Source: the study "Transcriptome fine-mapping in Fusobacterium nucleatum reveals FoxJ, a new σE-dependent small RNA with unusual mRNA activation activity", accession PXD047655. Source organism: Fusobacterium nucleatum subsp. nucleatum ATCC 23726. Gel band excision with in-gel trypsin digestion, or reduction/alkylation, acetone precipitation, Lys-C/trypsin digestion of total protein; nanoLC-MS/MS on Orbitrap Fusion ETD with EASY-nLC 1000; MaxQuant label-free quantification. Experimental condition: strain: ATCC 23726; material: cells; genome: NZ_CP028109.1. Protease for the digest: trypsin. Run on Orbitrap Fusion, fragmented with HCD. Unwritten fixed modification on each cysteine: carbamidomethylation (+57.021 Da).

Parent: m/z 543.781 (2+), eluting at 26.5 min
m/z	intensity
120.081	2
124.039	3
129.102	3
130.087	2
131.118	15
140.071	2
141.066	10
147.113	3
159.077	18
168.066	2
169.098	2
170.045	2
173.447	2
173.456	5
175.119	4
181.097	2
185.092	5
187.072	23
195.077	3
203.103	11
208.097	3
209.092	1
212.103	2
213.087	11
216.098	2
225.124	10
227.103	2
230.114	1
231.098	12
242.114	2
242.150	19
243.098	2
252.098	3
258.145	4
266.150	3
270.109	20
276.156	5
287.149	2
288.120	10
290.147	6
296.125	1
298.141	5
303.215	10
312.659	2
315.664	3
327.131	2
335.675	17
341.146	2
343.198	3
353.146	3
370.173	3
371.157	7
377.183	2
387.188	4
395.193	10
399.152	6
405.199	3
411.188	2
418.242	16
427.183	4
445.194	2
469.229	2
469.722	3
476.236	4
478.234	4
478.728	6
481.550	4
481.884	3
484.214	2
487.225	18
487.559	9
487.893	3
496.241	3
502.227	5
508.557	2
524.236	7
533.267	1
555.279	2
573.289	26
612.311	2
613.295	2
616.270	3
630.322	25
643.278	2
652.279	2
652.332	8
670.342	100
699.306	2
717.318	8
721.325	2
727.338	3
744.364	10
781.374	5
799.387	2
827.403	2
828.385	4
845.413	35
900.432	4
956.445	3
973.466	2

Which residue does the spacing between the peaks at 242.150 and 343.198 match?
Subtraction gives 101.048, which matches the residue mass of threonine (T) (101.048).

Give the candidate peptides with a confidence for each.
1) LQTNPDDRK	99%

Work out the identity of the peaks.
129.102 = y1-H2O+, 130.087 = y1-NH3+, 147.113 = y1+, 225.124 = b2-NH3+, 242.150 = b2+, 303.215 = y2+, 315.664 = y5++, 327.131 = internal NPD, 343.198 = b3+, 418.242 = y3+, 478.234 = y8-H2O++, 478.728 = y8-NH3++, 484.214 = internal PDDR, 533.267 = y4+, 612.311 = y5-H2O+, 613.295 = y5-NH3+, 630.322 = y5+, 727.338 = y6-NH3+, 744.364 = y6+, 827.403 = y7-H2O+, 828.385 = y7-NH3+, 845.413 = y7+, 956.445 = y8-NH3+, 973.466 = y8+

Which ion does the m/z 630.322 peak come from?
m/z 630.322: y5+, the last 5 residues (PDDRK), charge 1+.

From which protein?
Autotransporter beta-domain protein (HMPREF0397_1283, D5RDJ8), residues 1683 to 1691.